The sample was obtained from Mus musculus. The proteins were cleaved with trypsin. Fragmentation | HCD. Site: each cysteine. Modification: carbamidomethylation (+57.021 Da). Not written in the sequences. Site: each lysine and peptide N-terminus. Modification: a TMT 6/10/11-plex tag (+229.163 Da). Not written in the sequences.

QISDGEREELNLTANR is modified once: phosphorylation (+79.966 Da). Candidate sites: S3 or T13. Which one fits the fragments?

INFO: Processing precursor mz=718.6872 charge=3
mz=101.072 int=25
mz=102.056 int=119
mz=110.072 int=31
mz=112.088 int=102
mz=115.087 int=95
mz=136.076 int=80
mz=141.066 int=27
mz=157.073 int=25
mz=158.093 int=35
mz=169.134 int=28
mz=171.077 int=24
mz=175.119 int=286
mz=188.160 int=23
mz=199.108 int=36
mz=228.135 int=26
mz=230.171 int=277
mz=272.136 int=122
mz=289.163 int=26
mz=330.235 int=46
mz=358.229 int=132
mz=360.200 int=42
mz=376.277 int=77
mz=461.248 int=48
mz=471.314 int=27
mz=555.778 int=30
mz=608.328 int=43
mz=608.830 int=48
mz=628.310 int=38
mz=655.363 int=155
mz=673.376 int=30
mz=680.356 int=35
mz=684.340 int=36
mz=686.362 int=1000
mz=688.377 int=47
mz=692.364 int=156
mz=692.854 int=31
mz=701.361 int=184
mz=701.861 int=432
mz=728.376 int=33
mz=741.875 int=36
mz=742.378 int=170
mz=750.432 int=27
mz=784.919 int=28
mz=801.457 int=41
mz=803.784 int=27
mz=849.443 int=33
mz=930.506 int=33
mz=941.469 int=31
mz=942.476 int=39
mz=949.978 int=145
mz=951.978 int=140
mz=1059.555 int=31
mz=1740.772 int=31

It is S3, and not T13, that fits y(4) at 461.248, y(6) at 688.377 and y(12)²⁺ at 701.361. The peptide is QIS(+79.97)DGEREELNLTANR; the site is S3.

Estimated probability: 0.99
What each peak is: 175.119 y(1), 289.163 y(2), 360.200 y(3), 461.248 y(4), 688.377 y(6), 801.457 y(7), 930.506 y(8), 1059.555 y(9), 608.328 y(10)²⁺, 701.361 y(12)²⁺, 358.229 b(1), 471.314 b(2), 158.093 y(1)-NH3, 272.136 y(2)-NH3, 655.363 b(4)-H3PO4, 628.310 b(9)-H3PO4²⁺, 741.875 b(11)-H3PO4²⁺, 330.235 a(1), 101.072 imm. Q, 102.056 imm. E, 112.088 imm. R-NH3, 230.171 tag ion, 608.830 y(10)²⁺ 13C